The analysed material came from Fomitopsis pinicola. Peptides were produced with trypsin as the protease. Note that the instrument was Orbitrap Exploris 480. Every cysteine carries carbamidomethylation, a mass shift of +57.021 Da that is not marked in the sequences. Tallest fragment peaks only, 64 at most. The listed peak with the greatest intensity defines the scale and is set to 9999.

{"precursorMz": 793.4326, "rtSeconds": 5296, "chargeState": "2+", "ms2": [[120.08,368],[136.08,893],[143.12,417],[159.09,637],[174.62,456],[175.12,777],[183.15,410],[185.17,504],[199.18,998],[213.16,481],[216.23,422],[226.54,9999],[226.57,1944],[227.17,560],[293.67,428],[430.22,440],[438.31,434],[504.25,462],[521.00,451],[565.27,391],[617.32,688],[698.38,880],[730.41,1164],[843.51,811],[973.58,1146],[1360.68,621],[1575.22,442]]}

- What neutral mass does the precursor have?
  Computed: 1584.851 Da. Method: (m/z − 1.00728) × 2.

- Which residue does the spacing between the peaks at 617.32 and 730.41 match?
  Observed 113.09, residue mass 113.08, matched to leucine or isoleucine (L/I).

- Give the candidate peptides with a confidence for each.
  LLTNDWLIIEAER
Match confidence: very strong
Also possible: none

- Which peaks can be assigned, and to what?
  y1 (175.12) | y4 (504.25) | y5 (617.32) | y6 (730.41) | y7 (843.51) | b2 (227.17) | a2 (199.18) | imm(W) (159.09)

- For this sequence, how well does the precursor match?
  The calculated m/z is 793.4329, so the error is -0.3 ppm.

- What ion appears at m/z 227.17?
  At m/z 227.17 the ion is b2, which denotes the first 2 residues (LL), charge 1+.